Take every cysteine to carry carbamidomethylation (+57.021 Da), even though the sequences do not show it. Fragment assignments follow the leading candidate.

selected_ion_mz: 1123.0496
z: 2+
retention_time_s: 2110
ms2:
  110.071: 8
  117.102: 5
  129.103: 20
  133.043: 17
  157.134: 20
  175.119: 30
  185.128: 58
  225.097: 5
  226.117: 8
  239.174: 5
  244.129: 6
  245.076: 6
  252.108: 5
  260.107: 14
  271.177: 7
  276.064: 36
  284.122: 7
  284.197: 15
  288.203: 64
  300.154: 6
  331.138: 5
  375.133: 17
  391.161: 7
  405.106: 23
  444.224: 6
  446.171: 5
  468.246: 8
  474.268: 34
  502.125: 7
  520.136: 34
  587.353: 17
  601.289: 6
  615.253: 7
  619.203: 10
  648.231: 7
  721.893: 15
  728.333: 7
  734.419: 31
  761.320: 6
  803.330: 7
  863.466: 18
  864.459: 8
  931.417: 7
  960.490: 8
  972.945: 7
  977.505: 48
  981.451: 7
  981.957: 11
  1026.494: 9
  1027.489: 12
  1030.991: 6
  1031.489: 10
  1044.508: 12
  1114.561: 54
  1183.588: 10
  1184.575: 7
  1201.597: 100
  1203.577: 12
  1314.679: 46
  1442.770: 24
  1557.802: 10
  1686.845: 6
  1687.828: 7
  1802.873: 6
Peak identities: [(110.071, "imm H"), (133.043, "imm C(cam)"), (157.134, "a2"), (175.119, "y1"), (185.128, "b2"), (225.097, "int(SH)"), (244.129, "int(DK)"), (245.076, "int(DE)"), (252.108, "int(HN)"), (260.107, "int(VC)"), (271.177, "y2-NH3"), (276.064, "int(CD)"), (284.197, "b3"), (288.203, "y2"), (300.154, "int(IGE)"), (375.133, "int(VCD)"), (391.161, "int(NEF)"), (405.106, "int(CDE)"), (444.224, "b4"), (446.171, "int(AVCD)"), (474.268, "y4"), (520.136, "int(CDED)"), (587.353, "y5"), (721.893, "y12++"), (734.419, "y6"), (803.330, "b7"), (863.466, "y7"), (931.417, "b8"), (960.490, "y8-NH3"), (972.945, "y16-NH3++"), (977.505, "y8"), (981.451, "y16++"), (981.957, "y16++ iso1"), (1026.494, "b9-H2O"), (1027.489, "b9-NH3"), (1030.991, "y17++"), (1031.489, "y17++ iso1"), (1044.508, "b9"), (1114.561, "y9"), (1183.588, "y10-H2O"), (1184.575, "y10-NH3"), (1201.597, "y10"), (1314.679, "y11"), (1442.770, "y12"), (1557.802, "y13"), (1686.845, "y14")]
Peptide: IAVCDEDKLSHNEFIGEIR [firm]
Modifications: only the fixed ones | Theoretical neutral mass: 2244.0845 Da | Precursor mass error: +0.1 ppm | Cleavages seen: 16 of 18 | Residues whose order the peaks leave open: I1-A2, G16-E17

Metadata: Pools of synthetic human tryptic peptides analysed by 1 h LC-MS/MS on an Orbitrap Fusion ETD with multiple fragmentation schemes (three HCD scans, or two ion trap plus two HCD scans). Experimental condition: run type: standard. Fragmentation | HCD. Sample: chemically synthesised peptides.